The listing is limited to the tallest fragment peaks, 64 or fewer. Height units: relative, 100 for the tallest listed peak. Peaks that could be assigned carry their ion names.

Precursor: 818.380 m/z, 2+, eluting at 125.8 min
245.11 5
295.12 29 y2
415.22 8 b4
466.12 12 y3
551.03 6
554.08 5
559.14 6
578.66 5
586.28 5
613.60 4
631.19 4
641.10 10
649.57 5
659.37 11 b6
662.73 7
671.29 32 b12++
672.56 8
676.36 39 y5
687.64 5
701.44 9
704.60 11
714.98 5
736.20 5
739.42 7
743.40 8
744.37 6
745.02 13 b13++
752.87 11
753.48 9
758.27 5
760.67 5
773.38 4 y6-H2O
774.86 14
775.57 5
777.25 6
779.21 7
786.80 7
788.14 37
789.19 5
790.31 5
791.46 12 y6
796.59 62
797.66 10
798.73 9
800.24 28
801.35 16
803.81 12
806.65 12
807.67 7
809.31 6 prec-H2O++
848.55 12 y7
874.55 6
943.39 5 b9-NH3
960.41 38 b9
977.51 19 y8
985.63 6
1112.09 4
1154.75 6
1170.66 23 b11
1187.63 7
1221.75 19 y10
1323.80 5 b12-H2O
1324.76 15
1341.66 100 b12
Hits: {"VADEPFEGDPLK(+43.01)FE": "90%"}
Molecular formula: C74H106N16O26; Calculated mass: 1634.7464 Da; Intensity explained: 47%; Bond coverage: 8 of 13; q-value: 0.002; Protein match: Ferredoxin (fer, P50727); Taxon: Bacillus subtilis; Precursor neutral mass: 1634.745 Da; Order not shown by the fragments: V1-E4, P5-F6, P10-L11

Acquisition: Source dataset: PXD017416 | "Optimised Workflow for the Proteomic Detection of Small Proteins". Origin (species): Bacillus subtilis subsp. subtilis str. 168. Experimental condition: strain: 168 trp+; material: cells; extract: Lys-C digest; method: LTQ Orbitrap Elite, CID. Fragmentation by CID. MS2 resolution: low (0.5 m/z tolerance).